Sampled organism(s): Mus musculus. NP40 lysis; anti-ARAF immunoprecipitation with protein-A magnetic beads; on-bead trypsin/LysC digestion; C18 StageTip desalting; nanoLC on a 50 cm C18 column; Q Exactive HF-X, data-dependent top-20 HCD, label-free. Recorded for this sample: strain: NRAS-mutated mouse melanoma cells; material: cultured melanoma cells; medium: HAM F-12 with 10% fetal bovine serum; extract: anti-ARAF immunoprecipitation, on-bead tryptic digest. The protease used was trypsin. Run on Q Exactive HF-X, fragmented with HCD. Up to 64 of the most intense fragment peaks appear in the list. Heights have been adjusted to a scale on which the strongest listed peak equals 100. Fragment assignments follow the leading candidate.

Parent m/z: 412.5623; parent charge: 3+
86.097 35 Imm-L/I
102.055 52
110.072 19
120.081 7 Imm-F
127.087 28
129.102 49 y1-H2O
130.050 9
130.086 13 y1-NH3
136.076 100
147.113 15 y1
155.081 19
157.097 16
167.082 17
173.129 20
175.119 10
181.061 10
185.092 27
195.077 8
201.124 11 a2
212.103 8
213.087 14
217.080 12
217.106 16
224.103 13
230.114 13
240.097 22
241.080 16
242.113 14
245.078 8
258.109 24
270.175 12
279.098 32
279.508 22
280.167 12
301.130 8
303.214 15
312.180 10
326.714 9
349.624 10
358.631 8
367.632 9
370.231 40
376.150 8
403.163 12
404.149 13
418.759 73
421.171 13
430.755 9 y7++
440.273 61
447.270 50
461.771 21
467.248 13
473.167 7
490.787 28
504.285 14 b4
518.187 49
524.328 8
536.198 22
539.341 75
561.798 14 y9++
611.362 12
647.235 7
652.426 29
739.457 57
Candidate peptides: {"LDFKDRVQSK": "90%"}
Elemental formula: C54H90N16O17; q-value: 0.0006; Protein's organism: Mus musculus; Precursor neutral mass: 1234.665 Da; Order not fixed by the main ion series: D2-F3, D5-S9
Probably mixed in: QEYDESGPSIVHRK/4 at m/z 411.95, with 258.109 -> b2, 303.214 -> y2, 421.171 -> b3, 440.273 -> y3, 536.198 -> b4, 539.341 -> y4, 652.426 -> y5, 739.457 -> y6